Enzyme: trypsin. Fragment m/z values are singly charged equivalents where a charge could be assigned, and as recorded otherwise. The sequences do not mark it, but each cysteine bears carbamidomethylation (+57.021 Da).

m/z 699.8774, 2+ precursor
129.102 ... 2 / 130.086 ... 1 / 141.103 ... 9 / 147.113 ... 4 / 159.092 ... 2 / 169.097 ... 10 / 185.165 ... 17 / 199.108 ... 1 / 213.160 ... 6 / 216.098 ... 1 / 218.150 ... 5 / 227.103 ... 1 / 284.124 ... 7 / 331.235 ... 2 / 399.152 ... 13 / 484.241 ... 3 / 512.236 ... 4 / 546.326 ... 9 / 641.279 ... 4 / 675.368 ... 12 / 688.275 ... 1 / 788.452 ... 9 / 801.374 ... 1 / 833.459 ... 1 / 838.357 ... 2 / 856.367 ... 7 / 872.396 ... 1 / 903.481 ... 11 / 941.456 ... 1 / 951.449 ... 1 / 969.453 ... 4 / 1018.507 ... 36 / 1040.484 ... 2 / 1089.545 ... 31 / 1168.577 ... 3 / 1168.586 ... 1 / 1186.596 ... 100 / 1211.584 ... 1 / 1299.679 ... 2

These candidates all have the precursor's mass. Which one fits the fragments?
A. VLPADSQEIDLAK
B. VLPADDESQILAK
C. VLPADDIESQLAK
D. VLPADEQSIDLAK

Answer: C, VLPADDIESQLAK.

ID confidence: secure, 99%
Marked peaks: 147.11 = y1, 218.15 = y2, 331.24 = y3, 546.33 = y5, 675.37 = y6, 788.45 = y7, 903.48 = y8, 1018.51 = y9, 1089.55 = y10, 1186.60 = y11, 1299.68 = y12, 213.16 = b2, 129.10 = y1-18, 130.09 = y1-17, 1168.59 = y11-18, 185.17 = a2, 141.10 = int PA-28, 169.10 = int PA, 216.10 = int SQ, 284.12 = int PAD, 399.15 = int PADD, 512.24 = int PADDI, 641.28 = int PADDIE